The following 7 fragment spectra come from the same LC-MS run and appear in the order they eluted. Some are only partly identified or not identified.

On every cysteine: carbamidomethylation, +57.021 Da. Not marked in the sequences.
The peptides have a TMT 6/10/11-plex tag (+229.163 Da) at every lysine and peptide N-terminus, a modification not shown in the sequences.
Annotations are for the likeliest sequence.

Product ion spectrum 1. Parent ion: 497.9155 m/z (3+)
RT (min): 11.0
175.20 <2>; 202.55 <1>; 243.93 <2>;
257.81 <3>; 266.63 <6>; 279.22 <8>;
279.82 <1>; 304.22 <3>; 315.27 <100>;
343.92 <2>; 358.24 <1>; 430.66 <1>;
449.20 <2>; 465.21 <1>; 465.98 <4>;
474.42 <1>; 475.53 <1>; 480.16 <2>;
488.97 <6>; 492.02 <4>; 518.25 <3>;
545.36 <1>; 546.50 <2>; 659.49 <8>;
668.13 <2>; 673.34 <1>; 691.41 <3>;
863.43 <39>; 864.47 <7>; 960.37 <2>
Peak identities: 304.22 (y2 +ER), 863.43 (y9), 257.81 (b2^2+ +RQ), 315.27 (b3^2+ +N(deam)), 518.25 (b8^2+), 659.49 (b11^2+ +GPE), 960.37 (y10-H2O), 492.02 (precursor-H2O^3+), 864.47 (y9 isotope)
Candidates:
* RQN(deam)GSSSSGPER - 90%
Calculated mass: 1490.7276 Da
Explained intensity: 77%
Taxon: Homo sapiens

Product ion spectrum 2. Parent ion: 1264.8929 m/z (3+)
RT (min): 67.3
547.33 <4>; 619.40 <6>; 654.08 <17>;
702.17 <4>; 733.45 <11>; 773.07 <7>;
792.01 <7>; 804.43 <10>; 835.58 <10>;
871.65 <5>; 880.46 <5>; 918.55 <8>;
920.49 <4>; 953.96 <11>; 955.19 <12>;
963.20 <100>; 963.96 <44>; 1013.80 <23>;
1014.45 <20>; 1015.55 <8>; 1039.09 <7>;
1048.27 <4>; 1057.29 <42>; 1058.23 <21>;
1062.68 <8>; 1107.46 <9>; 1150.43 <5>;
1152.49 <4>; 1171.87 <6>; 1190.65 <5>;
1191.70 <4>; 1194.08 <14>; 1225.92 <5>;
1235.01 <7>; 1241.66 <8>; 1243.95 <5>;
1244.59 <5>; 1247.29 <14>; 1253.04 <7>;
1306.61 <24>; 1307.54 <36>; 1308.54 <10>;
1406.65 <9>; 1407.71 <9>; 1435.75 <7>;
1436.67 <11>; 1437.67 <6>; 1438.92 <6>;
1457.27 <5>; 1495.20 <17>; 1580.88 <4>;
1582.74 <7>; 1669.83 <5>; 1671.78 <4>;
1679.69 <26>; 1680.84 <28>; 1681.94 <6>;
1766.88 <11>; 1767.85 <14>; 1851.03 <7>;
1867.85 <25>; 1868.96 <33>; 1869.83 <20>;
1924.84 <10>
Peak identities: 880.46 (y7), 1306.61 (y11), 654.08 (y11^2+), 1435.75 (y12 +E), 1582.74 (y13 +F), 792.01 (y13^2+), 1669.83 (y14 +S), 835.58 (y14^2+), 1924.84 (y17 +PSA), 963.20 (y17^2+), 1013.80 (y18^2+ +T), 1057.29 (y19^2+ +S), 547.33 (b3 +SET), 733.45 (b5 +SV), 804.43 (b6 +A), 918.55 (b7 +N), 1190.65 (b10 +GSQ), 1580.88 (b14), 1679.69 (b15 +V), 1766.88 (b16 +S), 1867.85 (b17 +T), 953.96 (y17-H2O^2+), 1191.70 (b10 isotope), 1680.84 (b15 isotope), 1767.85 (b16 isotope), 1868.96 (b17 isotope)
Candidates:
* SETSVANGSQSESSVSTPSASFEPNNTCENSQSR isolated at M+1 - 35%
* SETSVAN(deam)GSQSESSVSTPSASFEPNNTCENSQSR - 20%
* SETSVANGSQSESSVSTPSASFEPNN(deam)TCENSQSR - 10%
* SETSVANGSQSESSVSTPSASFEPN(deam)NTCENSQSR - 5%

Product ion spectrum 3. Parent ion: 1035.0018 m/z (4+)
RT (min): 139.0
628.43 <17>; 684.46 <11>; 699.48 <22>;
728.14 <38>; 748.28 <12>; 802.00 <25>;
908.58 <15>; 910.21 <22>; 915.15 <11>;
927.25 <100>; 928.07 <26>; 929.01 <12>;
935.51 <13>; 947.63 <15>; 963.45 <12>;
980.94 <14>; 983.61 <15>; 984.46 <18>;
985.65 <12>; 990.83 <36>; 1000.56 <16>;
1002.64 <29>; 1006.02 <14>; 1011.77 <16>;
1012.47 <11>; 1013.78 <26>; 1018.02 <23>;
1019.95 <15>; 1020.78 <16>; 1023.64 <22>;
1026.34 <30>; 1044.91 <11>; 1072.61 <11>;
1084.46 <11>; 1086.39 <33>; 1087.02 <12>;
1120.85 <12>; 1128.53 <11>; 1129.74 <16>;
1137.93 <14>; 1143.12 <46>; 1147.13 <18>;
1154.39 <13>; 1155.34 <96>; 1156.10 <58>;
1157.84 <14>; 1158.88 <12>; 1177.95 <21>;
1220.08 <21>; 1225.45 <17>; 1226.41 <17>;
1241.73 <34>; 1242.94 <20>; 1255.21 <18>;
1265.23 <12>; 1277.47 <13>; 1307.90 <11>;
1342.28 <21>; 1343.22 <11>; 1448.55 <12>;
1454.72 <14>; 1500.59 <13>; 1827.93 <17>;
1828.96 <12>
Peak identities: 628.43 (y5), 699.48 (y6 +A), 1013.78 (y9 +DAQ), 927.25 (y17^2+), 983.61 (y18^2+ +L), 1155.34 (y21^2+ +PFV), 1220.08 (y22^2+ +E), 1000.56 (b8), 1128.53 (b9 +Q), 1241.73 (b10 +I), 1086.39 (b18^2+), 1143.12 (b19^2+ +L)
Candidates:
* VEEADGGLQIN(deam)VDEEPFVLPPAGEMEQDAQAPDLQR - 50%
* VEEADGGLQINVDEEPFVLPPAGEMEQDAQAPDLQR isolated at M+1 - 20%
* VEEADGGLQ(deam)INVDEEPFVLPPAGEMEQDAQAPDLQR - 10%

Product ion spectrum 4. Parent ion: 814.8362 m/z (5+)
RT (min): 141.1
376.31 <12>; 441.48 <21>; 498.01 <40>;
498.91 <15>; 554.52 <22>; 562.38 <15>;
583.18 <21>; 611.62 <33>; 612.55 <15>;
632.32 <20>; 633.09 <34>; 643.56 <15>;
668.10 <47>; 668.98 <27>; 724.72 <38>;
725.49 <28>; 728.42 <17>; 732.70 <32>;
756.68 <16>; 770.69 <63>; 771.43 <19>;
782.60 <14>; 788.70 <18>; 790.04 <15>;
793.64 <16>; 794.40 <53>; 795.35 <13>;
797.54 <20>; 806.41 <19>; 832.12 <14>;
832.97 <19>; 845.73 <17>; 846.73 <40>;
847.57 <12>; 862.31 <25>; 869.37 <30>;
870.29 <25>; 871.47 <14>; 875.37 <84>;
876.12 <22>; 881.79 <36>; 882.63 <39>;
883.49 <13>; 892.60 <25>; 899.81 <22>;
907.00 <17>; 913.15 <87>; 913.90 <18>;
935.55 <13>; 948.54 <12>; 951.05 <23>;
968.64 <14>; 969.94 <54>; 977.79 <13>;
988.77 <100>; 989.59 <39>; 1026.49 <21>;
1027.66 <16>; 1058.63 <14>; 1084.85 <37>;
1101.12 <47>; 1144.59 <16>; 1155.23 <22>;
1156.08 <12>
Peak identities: nothing assigned
Candidates: no peptide assigned

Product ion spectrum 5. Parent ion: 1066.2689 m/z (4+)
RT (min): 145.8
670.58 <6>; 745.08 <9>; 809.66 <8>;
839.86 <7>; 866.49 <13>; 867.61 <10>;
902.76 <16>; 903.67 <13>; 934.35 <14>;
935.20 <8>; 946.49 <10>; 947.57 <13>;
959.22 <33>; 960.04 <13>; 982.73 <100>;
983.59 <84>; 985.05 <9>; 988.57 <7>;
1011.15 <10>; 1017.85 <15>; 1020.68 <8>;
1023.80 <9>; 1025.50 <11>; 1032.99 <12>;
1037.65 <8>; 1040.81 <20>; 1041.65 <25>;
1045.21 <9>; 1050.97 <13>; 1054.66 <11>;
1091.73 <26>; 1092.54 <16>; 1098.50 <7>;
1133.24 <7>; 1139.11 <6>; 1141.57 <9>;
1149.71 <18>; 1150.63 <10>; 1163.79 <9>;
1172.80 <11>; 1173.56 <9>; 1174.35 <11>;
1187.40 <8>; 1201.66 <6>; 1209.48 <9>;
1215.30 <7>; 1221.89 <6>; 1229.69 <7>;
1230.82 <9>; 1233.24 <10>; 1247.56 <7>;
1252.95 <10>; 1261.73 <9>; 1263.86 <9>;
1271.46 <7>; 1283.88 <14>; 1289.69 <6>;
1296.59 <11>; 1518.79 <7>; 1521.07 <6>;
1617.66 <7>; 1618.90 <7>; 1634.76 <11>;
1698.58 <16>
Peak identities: 866.49 (y5), 1271.46 (y8 +FEE), 982.73 (y14^2+), 1172.80 (y17^2+ +YGC), 946.49 (b6), 1261.73 (b9 +PSM), 1617.66 (b12 +NLE), 959.22 (b14^2+ +WL), 1040.81 (b15^2+ +Y), 1163.79 (y17-H2O^2+), 1025.50 (b7-H2O)
Candidates:
* VLM(ox)VEEPSMNLEWLYGCPPPYHTFEEPVYMK isolated at M+2 - 60%
* VLM(ox)VEEPSMN(deam)LEWLYGCPPPYHTFEEPVYMK isolated at M+1 - 20%
* VLMVEEPSM(ox)NLEWLYGCPPPYHTFEEPVYMK isolated at M+2 - 5%
Taxon: Homo sapiens

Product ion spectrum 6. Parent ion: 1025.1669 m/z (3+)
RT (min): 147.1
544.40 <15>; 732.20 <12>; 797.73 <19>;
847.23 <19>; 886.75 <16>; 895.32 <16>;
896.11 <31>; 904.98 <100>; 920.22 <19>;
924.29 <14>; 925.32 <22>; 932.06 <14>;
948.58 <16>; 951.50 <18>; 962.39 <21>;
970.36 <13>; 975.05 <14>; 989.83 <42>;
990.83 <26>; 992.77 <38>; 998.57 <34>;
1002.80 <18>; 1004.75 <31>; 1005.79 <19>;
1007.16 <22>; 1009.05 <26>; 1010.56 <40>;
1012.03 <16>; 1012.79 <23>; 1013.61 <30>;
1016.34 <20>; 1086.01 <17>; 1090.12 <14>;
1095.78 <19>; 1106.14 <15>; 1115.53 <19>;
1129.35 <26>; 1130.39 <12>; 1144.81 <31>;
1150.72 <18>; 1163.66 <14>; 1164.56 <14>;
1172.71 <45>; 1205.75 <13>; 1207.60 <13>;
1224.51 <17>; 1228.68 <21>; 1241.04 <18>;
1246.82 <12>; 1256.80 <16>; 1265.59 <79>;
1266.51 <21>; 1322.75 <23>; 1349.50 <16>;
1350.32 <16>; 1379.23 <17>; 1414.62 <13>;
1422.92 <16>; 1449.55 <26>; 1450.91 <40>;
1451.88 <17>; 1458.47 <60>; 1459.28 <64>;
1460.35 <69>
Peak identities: 948.58 (y6), 1095.78 (y7 +F), 1246.82 (y8 +E(na)), 797.73 (y11^2+ +FAE), 904.98 (y13^2+ +NT), 962.39 (y14^2+ +D), 1012.03 (y15^2+ +V), 1086.01 (y16^2+ +F), 1129.35 (y17^2+ +S), 1172.71 (y18^2+ +S), 1322.75 (y20^2+ +NW), 1379.23 (y21^2+ +L), 544.40 (b3 +SLN), 1150.72 (b8), 989.83 (b15^2+), 1164.56 (b18^2+ +FTT), 1349.50 (b21^2+ +QNQ), 1228.68 (b19^2+ or y8-H2O), 1265.59 (b9 or y19^2+)
Candidates:
* SLNWSSFVDNTFAEEFTTQNQK and a sodium ion in place of a proton (+21.982 Da), position not fixed by the fragments - 90%
Taxon: Homo sapiens

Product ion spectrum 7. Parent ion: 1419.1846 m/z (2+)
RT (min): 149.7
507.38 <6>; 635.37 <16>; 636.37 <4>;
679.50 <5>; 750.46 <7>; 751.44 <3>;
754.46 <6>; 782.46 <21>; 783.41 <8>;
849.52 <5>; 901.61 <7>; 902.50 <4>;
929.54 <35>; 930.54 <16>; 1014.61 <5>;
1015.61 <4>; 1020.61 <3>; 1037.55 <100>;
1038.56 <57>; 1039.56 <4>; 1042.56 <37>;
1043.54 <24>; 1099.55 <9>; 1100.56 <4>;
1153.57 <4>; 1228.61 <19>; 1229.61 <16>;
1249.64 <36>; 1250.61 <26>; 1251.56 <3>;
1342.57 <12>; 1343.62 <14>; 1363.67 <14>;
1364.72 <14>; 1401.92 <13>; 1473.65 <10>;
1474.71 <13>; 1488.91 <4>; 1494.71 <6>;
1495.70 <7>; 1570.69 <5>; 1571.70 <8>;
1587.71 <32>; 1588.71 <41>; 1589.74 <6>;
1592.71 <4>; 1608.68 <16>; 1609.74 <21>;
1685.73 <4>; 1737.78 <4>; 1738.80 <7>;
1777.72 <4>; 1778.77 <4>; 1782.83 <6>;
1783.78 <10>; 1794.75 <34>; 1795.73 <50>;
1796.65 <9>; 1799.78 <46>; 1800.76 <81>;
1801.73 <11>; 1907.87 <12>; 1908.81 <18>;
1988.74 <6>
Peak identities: 679.50 (y5), 750.46 (y6 +A), 849.52 (y7 +V), 1037.55 (y9 +GM), 1249.64 (y11 +PD), 1364.72 (y12 +N(deam)), 1495.70 (y13 +M), 1609.74 (y14 +N), 1738.80 (y15 +E), 1795.73 (y16 +G), 1908.81 (y17 +I), 507.38 (b2 +NY), 635.37 (b3 +Q), 782.46 (b4 +F), 929.54 (b5 +F), 1042.56 (b6 +I), 1099.55 (b7 +G), 1228.61 (b8 +E), 1342.57 (b9 +N), 1473.65 (b10 +M), 1588.71 (b11 +N(deam)), 1685.73 (b12 +P), 1800.76 (b13 +D), 1988.74 (b15 +GM), 1020.61 (y9-NH3), 1592.71 (y14-NH3), 1777.72 (y16-H2O), 1570.69 (b11-H2O), 1571.70 (b11-NH3), 1782.83 (b13-H2O), 1783.78 (b13-NH3), 754.46 (a4), 901.61 (a5), 1014.61 (a6), 636.37 (b3 isotope), 751.44 (y6 isotope), 783.41 (b4 isotope), 930.54 (b5 isotope), 1038.56 (y9 isotope), 1043.54 (b6 isotope), 1100.56 (b7 isotope), 1229.61 (b8 isotope), 1250.61 (y11 isotope), 1589.74 (b11 isotope), 1796.65 (y16 isotope), 1801.73 (b13 isotope)
Candidates:
* NYQFFIGENMN(deam)PDGMVALLDYR - 65%
* NYQFFIGEN(deam)MNPDGMVALLDYR - 20%
Taxon: Homo sapiens

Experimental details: The sample comes from Homo sapiens. The digesting enzyme was trypsin. Mass spectrometer Orbitrap Fusion Lumos, fragmentation CID. Fragment m/z values are accurate only to about 0.5.